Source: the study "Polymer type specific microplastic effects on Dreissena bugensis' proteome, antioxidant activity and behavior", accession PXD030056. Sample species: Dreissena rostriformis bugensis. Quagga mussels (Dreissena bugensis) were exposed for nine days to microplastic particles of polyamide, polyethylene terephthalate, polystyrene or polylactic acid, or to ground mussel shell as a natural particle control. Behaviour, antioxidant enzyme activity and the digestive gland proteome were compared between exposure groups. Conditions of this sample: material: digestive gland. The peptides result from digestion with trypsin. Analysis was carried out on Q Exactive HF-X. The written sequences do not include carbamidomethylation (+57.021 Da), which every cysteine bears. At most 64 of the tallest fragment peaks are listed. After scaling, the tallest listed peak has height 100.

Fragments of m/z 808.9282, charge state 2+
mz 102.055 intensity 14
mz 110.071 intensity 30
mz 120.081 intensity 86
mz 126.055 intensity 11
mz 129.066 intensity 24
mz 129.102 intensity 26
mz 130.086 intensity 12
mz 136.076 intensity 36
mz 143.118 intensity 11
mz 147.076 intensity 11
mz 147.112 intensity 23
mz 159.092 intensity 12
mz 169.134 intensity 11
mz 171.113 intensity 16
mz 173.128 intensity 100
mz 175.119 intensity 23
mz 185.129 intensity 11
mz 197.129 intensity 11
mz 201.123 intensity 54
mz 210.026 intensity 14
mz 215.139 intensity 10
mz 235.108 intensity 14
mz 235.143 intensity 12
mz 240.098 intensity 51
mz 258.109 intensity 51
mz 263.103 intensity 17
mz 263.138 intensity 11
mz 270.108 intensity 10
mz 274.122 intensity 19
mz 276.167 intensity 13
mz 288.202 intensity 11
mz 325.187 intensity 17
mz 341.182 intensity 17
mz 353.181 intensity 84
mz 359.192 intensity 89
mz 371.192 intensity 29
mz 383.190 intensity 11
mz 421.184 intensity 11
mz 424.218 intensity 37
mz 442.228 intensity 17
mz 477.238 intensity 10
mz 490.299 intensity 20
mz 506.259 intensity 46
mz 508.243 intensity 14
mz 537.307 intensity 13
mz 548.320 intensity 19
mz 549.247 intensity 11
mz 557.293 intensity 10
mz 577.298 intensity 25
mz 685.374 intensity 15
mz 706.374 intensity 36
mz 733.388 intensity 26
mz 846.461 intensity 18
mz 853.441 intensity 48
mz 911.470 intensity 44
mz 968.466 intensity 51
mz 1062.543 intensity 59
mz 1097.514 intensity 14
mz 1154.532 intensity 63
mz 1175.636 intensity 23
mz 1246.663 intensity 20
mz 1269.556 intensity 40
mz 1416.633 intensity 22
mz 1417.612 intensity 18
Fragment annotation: internal IS-CO = 173.128, y(3) = 359.192, F immonium = 120.081, b(3)-H2O = 353.181, y(10) = 1062.543, internal IS = 201.123, b(2)-H2O = 240.098, b(2) = 258.109, y(4) = 506.259, b(4)-H2O = 424.218, b(3) = 371.192, y(7) = 733.388, y(1)-H2O = 129.102, y(5) = 577.298, y(1) = 147.112, y(11) = 1175.636, y(12) = 1246.663, y(8) = 846.461, b(4) = 442.228, y(3)-H2O = 341.182, internal IG = 171.113, a(1) = 102.055, b(5)-H2O = 537.307, y(1)-NH3 = 130.086, internal LA = 185.129, internal IG-CO = 143.118
Matches:
* EQLAISEIGVAFPDK (confidence 99%)
Mods: none
Chemical formula: C73H117N17O24
Calculated monoisotopic mass: 1615.8457 Da
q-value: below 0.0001
Residues whose order the peaks leave open: E1-Q2, S6-E7, G9-V10, P13-D14